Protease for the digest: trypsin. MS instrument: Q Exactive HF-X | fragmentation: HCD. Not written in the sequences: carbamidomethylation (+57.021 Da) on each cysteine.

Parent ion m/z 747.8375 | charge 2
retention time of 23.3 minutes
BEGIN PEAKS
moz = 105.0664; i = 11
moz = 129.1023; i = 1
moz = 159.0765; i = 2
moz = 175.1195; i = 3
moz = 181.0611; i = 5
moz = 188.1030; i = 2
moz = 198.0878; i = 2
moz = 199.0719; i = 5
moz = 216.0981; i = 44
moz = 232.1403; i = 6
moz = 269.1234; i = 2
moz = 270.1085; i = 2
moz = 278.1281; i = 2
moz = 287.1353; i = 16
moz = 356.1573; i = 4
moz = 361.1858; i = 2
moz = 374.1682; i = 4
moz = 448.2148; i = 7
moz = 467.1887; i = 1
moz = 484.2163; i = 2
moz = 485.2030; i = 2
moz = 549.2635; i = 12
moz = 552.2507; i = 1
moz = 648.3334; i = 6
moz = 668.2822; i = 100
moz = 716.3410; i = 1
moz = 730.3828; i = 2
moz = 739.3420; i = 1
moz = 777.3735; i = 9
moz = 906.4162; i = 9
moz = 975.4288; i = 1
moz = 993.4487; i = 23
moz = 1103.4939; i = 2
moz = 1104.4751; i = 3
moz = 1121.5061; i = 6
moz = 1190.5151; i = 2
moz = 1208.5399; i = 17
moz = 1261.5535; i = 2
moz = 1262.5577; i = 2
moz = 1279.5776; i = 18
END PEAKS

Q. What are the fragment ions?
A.
- 216.0981: b2
- 993.4487: y9
- 1279.5776: y12
- 1208.5399: y11
- 287.1353: b3
- 549.2635: y5
- 777.3735: y7
- 906.4162: y8
- 448.2148: y4
- 1121.5061: y10
- 232.1403: y2
- 648.3334: y6
- 199.0719: b2-NH3
- 374.1682: b4
- 356.1573: b4-H2O
- 1104.4751: y10-NH3
- 175.1195: y1
- 269.1234: b3-H2O
- 361.1858: y3
- 1262.5577: y12-NH3
- 159.0765: int AS
- 484.2163: b5-H2O
- 188.1030: a2
- 270.1085: b3-NH3
- 485.2030: b5-NH3
- 198.0878: b2-H2O
- 1103.4939: y10-H2O
- 552.2507: y10-H2O 2+

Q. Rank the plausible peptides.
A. SQASQSEEVTSEGR
Confidence: very strong, 99%

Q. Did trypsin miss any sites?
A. No missed cleavages.

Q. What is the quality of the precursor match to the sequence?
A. The calculated m/z comes out at 747.8370, for an error of +0.7 ppm.

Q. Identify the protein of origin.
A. Metallo-beta-lactamase domain-containing protein (Esi_0058_0122, D7G4W1), residues 237 to 250.

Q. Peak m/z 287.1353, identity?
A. m/z 287.1353 represents b3, namely the first 3 residues (SQA), charge 1+.